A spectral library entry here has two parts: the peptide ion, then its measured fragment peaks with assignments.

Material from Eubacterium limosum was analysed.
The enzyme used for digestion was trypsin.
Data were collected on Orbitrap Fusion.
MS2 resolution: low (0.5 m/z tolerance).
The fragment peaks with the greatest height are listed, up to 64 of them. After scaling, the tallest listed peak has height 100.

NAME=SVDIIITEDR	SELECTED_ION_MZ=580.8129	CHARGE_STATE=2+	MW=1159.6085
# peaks
187.10 : 9% (b2); 201.08 : 3%; 262.13 : 3%; 290.16 : 15% (y2)
302.11 : 22% (b3); 303.18 : 4%; 387.20 : 19% (a4); 388.18 : 4%
391.19 : 3%; 397.17 : 5% (b4-H2O); 415.19 : 41% (b4); 416.17 : 7% (b4 isotope)
419.17 : 44% (y3); 420.19 : 6% (y3 isotope); 441.16 : 3%; 487.79 : 6% (y8 2+)
500.29 : 8% (a5); 501.37 : 2%; 506.21 : 4%; 510.24 : 21% (b5-H2O)
511.19 : 7% (b5-H2O isotope); 520.24 : 74% (y4); 521.21 : 14% (y4 isotope); 527.45 : 2%
528.30 : 63% (b5); 529.24 : 16% (b5 isotope); 531.24 : 2%; 545.86 : 3%
549.65 : 3%; 551.94 : 8%; 558.95 : 32%; 562.92 : 8%
571.20 : 3%; 571.93 : 38% (parent-H2O 2+); 572.81 : 4%; 613.44 : 2%
623.31 : 14% (b6-H2O); 624.41 : 5% (b6-H2O isotope); 633.27 : 100% (y5); 634.24 : 26% (y5 isotope)
641.32 : 40% (b6); 642.34 : 12% (b6 isotope); 720.31 : 4%; 724.41 : 11% (b7-H2O)
725.42 : 4% (b7-H2O isotope); 742.38 : 21% (b7); 743.38 : 8% (b7 isotope); 746.35 : 76% (y6)
747.37 : 30% (y6 isotope); 751.63 : 3%; 835.39 : 7%; 836.48 : 3%
853.38 : 8% (b8-H2O); 859.47 : 10% (y7); 860.40 : 6% (y7 isotope); 871.41 : 9% (b8)
872.28 : 2% (b8 isotope); 948.45 : 6%; 949.41 : 3%; 974.40 : 59% (y8)
975.42 : 27% (y8 isotope); 986.43 : 3% (b9); 1019.41 : 6%; 1020.47 : 4%
Confidence in the match: 99%

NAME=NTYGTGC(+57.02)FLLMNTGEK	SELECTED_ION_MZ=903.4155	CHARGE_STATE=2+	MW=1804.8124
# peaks
333.19 : 6% (y3); 379.11 : 7% (b3); 434.17 : 8% (y4); 519.21 : 8% (b5-H2O)
548.22 : 43% (y5); 549.22 : 8% (y5 isotope); 679.29 : 61% (y6); 680.28 : 18% (y6 isotope)
736.18 : 7% (b7-H2O); 737.22 : 7% (b7-NH3); 787.08 : 16%; 787.96 : 6%
792.40 : 50% (y7); 793.32 : 17% (y7 isotope); 794.29 : 6%; 796.10 : 100% (y14 2+)
796.95 : 20%; 837.53 : 6% (y15-H2O 2+); 847.08 : 9%; 850.90 : 6%
868.51 : 9%; 869.27 : 6%; 872.75 : 9%; 877.08 : 10%
883.33 : 9% (b8-H2O); 884.22 : 7%; 885.66 : 42%; 886.49 : 19%
894.61 : 96% (parent-H2O 2+); 895.50 : 36%; 996.40 : 16% (b9-H2O); 997.44 : 16% (b9-NH3)
998.43 : 8% (b9-NH3 isotope); 1014.40 : 9% (b9); 1015.40 : 5% (b9 isotope); 1052.50 : 18% (y9)
1053.56 : 15% (y9 isotope); 1109.50 : 18% (b10-H2O); 1110.48 : 25% (b10-NH3); 1111.45 : 11% (b10-NH3 isotope)
1112.39 : 8%; 1127.49 : 12% (b10); 1128.42 : 7% (b10 isotope); 1212.41 : 15% (y10)
1213.43 : 9% (y10 isotope); 1240.42 : 14% (b11-H2O); 1241.52 : 14% (b11-NH3); 1242.49 : 10% (b11-NH3 isotope)
1258.53 : 14% (b11); 1259.57 : 8% (b11 isotope); 1269.55 : 36% (y11); 1270.58 : 26% (y11 isotope)
1271.57 : 10%; 1370.55 : 14% (y12); 1371.63 : 7% (y12 isotope); 1372.63 : 8% (b12)
1409.65 : 6% (y13-H2O); 1410.68 : 10% (y13-NH3); 1427.59 : 45% (y13); 1428.58 : 31% (y13 isotope)
1429.61 : 16%; 1590.58 : 9% (y14); 1591.75 : 6% (y14 isotope); 1659.69 : 6% (b15)
Confidence in the match: 99%

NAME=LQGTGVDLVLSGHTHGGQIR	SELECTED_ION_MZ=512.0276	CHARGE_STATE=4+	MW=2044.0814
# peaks
208.08 : 2%; 225.07 : 3%; 242.16 : 9% (b2); 344.62 : 2%
352.32 : 3%; 382.45 : 3%; 388.53 : 15% (y11 3+); 393.00 : 5%
415.19 : 3%; 419.47 : 2%; 421.25 : 4%; 422.05 : 3%
433.63 : 2%; 442.39 : 8%; 453.48 : 4%; 459.63 : 5%
470.03 : 4%; 473.30 : 5% (y4); 476.43 : 6%; 477.83 : 34%
481.99 : 15% (y9 2+); 483.79 : 3%; 485.00 : 5%; 485.83 : 8%
490.88 : 5%; 494.34 : 6%; 496.45 : 4%; 497.58 : 3%
499.19 : 8% (b10 2+); 503.22 : 22%; 504.03 : 7%; 505.80 : 4%
516.27 : 4%; 517.34 : 2%; 525.52 : 16% (y10 2+); 535.90 : 2%
540.04 : 3%; 549.53 : 9% (y16 3+); 550.23 : 8%; 567.85 : 3%
572.82 : 2%; 577.15 : 4%; 578.78 : 2%; 582.06 : 64% (y11 2+)
583.07 : 16%; 596.18 : 8%; 597.03 : 5%; 602.18 : 100% (y18 3+)
602.95 : 21%; 604.74 : 3%; 618.36 : 2%; 631.34 : 10% (y12 2+)
632.01 : 11%; 639.04 : 20%; 639.86 : 8%; 645.16 : 8%
654.36 : 4%; 671.34 : 7% (b7); 688.32 : 3%; 744.43 : 3%
766.46 : 5% (b8-H2O); 767.52 : 4%; 784.61 : 10% (b8); 884.49 : 3%
Confidence in the match: 99%

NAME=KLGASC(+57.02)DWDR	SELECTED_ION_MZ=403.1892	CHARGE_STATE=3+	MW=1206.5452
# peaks
173.14 : 4%; 175.18 : 10% (y1); 230.18 : 6%; 238.86 : 17% (y3 2+)
242.22 : 4% (b2); 254.60 : 6%; 273.24 : 8%; 282.31 : 12%
286.17 : 9%; 290.14 : 21% (y2); 295.20 : 10%; 296.17 : 15% (y4 2+)
300.12 : 30% (b6-H2O 2+); 300.83 : 40%; 309.42 : 43% (b6 2+); 310.22 : 5%
314.81 : 9%; 321.21 : 15%; 323.73 : 14%; 329.24 : 13%
336.73 : 4%; 347.35 : 4%; 357.90 : 8% (b7-H2O 2+); 361.31 : 7%
365.73 : 5%; 366.82 : 66% (b7 2+); 367.66 : 8%; 370.28 : 10% (b4)
371.46 : 4%; 376.49 : 18% (y5 2+); 377.47 : 6%; 379.18 : 7%
382.65 : 4%; 385.05 : 10%; 386.22 : 8%; 388.55 : 6%
391.43 : 28%; 393.56 : 21%; 394.48 : 23%; 397.25 : 100% (parent-H2O 3+)
397.93 : 15%; 419.72 : 7% (y6 2+); 434.28 : 7%; 446.09 : 16%
457.37 : 15% (b5); 458.32 : 4%; 459.91 : 23% (b8 2+); 474.42 : 6%
475.48 : 4%; 476.25 : 66% (y3); 477.36 : 11% (y3 isotope); 478.05 : 4%
483.84 : 11% (y8 2+); 491.36 : 7%; 517.37 : 7% (b9 2+); 546.35 : 5%
563.32 : 24%; 564.17 : 6%; 573.31 : 5% (y4-H2O); 591.30 : 64% (y4)
592.24 : 12% (y4 isotope); 617.36 : 9% (b6); 628.27 : 4%; 732.48 : 8% (b7)
Confidence in the match: 99%

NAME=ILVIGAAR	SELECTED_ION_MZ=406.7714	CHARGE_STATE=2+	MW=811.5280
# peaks
143.16 : 3%; 185.17 : 3%; 199.17 : 33% (a2); 214.20 : 6%
227.22 : 50% (b2); 228.19 : 6%; 242.10 : 7%; 249.15 : 4%
277.05 : 3%; 281.05 : 2%; 290.43 : 3%; 293.99 : 5%
299.24 : 3% (y3-H2O); 326.33 : 30% (b3); 327.27 : 6%; 350.55 : 3%
353.00 : 3%; 366.46 : 3%; 371.33 : 3%; 372.52 : 41%
374.26 : 39% (y4); 375.29 : 6% (y4 isotope); 381.07 : 12%; 384.22 : 3%
385.07 : 27%; 385.94 : 4%; 388.62 : 10%; 389.40 : 9%
390.89 : 3%; 391.94 : 5%; 395.49 : 4%; 397.46 : 8%
400.48 : 11%; 411.36 : 2%; 415.60 : 3%; 439.32 : 18% (b4)
440.28 : 4% (b4 isotope); 449.19 : 3%; 455.52 : 4%; 458.15 : 2%
470.79 : 2%; 471.71 : 4%; 472.84 : 5%; 477.48 : 2%
487.40 : 41% (y5); 488.43 : 10% (y5 isotope); 496.05 : 5%; 508.56 : 3%
509.70 : 2%; 515.39 : 5%; 517.34 : 3%; 523.44 : 6%
535.94 : 3%; 537.51 : 3%; 552.66 : 4%; 555.85 : 4%
557.03 : 3%; 558.94 : 7%; 572.44 : 11%; 582.74 : 3%
586.36 : 100% (y6); 587.40 : 31% (y6 isotope); 601.33 : 4%; 699.47 : 5% (y7)
Confidence in the match: 99%